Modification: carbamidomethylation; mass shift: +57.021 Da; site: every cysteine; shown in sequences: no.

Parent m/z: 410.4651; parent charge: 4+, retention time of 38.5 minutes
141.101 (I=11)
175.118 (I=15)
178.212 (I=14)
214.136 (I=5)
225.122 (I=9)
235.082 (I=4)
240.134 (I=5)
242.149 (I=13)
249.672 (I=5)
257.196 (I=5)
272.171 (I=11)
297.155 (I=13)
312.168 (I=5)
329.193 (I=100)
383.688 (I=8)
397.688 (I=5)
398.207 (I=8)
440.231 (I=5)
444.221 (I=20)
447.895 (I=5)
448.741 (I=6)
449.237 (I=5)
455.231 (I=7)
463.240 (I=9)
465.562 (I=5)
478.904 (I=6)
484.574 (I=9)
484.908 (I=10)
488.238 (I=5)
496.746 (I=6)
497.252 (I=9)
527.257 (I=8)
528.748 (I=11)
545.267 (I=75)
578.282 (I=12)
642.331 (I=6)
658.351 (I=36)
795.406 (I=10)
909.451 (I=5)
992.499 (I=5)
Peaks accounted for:
| m/z | ion |
|---|---|
| 175.118 | y_1 |
| 225.122 | b_2-NH3 |
| 242.149 | b_2 |
| 272.171 | y_2 |
| 312.168 | y_3-NH3 |
| 329.193 | y_3 |
| 398.207 | y_7 2+ |
| 444.221 | y_4 |
| 455.231 | y_8 2+ |
| 496.746 | y_9-CH4SO 2+ |
| 527.257 | y_5-H2O |
| 528.748 | y_9 2+ |
| 545.267 | y_5 |
| 578.282 | y_10 2+ |
| 658.351 | y_6 |
| 795.406 | y_7 |
| 909.451 | y_8 |
Match: LQK[GG]VM[Oxidation]NHITDGPR
How sure: 99%
PTMs: a diglycine remnant of ubiquitin on K3 and oxidation on M5
Elemental formula: C68H115N23O22S
Theoretical neutral mass: 1637.8308 Da
Error: +0.3 ppm
Matched intensity: 69%
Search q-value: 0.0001
Protein: E3 ubiquitin-protein ligase RNF213 (RNF213, Q63HN8)
Protein positions: 507-519
Taxon: Homo sapiens

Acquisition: Derived from Homo sapiens. Sample conditions: strain: HEK293T; material: cells; genotype: mysterin RING finger and RZ finger mutant (H4014N/H4509A) overexpression; extract: K-ε-GG ubiquitin remnant peptide enrichment. Digestion was done with trypsin. The instrument was Orbitrap Fusion Lumos, and the fragmentation method was HCD.